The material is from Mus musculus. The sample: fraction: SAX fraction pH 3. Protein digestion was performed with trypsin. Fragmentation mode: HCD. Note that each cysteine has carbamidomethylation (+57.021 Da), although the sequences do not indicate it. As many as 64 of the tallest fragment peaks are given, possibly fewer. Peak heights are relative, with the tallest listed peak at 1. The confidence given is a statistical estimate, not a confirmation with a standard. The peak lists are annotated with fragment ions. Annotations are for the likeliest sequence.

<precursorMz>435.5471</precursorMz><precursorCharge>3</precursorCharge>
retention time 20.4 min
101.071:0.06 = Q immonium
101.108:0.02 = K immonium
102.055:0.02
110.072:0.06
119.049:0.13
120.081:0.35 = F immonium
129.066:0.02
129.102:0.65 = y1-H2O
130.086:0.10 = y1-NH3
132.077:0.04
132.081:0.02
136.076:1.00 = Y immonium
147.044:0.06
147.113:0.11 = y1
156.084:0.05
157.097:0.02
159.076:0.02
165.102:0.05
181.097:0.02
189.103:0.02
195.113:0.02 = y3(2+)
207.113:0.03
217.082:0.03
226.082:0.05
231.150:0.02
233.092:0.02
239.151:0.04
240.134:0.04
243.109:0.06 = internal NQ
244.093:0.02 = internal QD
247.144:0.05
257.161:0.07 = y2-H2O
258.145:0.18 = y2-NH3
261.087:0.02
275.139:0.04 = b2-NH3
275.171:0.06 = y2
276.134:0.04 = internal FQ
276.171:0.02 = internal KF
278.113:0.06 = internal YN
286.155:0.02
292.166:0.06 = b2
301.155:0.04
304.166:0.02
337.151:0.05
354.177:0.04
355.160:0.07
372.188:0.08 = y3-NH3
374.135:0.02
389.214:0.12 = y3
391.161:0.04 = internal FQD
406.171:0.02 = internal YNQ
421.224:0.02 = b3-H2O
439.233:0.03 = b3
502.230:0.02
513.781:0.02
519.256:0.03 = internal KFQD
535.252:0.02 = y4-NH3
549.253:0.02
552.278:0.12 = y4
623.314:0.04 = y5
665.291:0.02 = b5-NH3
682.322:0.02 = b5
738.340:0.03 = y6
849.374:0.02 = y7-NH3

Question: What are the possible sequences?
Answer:
  YKFQDAYNQK [0.99]

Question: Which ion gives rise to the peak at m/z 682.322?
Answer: At m/z 682.322 the ion is b5, which denotes the first 5 residues (YKFQD), charge 1+.